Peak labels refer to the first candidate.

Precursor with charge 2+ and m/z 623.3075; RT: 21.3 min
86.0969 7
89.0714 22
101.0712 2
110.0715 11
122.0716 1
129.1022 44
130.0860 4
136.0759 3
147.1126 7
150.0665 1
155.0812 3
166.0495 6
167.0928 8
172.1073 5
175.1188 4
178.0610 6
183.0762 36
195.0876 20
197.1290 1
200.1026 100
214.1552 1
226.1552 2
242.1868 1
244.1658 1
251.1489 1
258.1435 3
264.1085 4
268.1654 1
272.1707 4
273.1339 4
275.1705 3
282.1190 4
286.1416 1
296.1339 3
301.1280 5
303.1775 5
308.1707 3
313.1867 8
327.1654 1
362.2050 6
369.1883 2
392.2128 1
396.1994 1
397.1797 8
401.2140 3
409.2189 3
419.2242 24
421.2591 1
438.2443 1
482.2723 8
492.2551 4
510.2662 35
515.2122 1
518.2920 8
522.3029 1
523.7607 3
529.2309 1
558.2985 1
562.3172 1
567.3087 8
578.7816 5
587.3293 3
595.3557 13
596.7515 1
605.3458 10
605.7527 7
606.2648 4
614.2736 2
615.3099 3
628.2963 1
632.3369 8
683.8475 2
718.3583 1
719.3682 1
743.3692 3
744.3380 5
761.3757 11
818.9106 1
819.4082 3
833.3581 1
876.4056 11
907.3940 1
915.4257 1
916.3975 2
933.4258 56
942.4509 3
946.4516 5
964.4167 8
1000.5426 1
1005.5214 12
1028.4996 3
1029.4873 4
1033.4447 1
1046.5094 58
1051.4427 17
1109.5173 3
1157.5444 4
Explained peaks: {"147.1126": "y1+", "275.1705": "y2+", "362.2050": "y3+", "419.2242": "y4+", "518.2920": "y5+", "632.3369": "y6+", "761.3757": "y7+", "876.4056": "y8+", "933.4258": "y9+", "1046.5094": "y10+", "523.7607": "y10++", "200.1026": "b2+", "313.1867": "b3+", "614.2736": "b6+", "129.1022": "y1-H2O+", "130.0860": "y1-NH3+", "258.1435": "y2-NH3+", "401.2140": "y4-H2O+", "615.3099": "y6-NH3+", "743.3692": "y7-H2O+", "916.3975": "y9-NH3+", "1028.4996": "y10-H2O+", "1029.4873": "y10-NH3+", "1157.5444": "y11-NH3+", "578.7816": "y11-H2O++", "183.0762": "b2-NH3+", "172.1073": "a2+", "286.1416": "internal-LGD", "86.0969": "Imm-L/I", "101.0712": "Imm-Q"}
Candidate sequences:
1) AQLGDENVGSQK (confident)
Modified residues: none; Formula: C50H84N16O21; Mass error: +0.6 ppm; Taxon: Nasonia vitripennis; Neutral mass: 1244.600 Da; Residues the ladder does not order: A1-Q2

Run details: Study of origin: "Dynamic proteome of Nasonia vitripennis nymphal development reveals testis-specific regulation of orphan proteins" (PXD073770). The sample was sourced from Nasonia vitripennis. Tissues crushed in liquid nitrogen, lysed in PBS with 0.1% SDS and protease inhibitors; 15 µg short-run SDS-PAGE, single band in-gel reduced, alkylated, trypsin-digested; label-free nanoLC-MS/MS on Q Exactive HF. The protein sample was treated with trypsin for digestion. Instrument | Q Exactive HF.